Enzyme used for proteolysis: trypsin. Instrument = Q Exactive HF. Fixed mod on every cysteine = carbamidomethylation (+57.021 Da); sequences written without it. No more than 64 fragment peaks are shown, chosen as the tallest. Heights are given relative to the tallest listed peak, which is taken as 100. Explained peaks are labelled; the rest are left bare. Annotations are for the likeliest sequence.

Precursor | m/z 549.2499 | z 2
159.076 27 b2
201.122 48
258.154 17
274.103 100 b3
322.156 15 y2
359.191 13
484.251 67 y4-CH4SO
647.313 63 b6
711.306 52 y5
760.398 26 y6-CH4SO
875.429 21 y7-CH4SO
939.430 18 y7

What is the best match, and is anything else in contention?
{"SADIYPEM[Oxidation]R": "confident"}

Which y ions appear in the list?
y2, y5 and y7.

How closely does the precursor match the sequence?
The expected m/z is 549.2502, making the error -0.6 ppm.

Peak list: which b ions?
b2, b3 and b6.

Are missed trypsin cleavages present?
None were missed.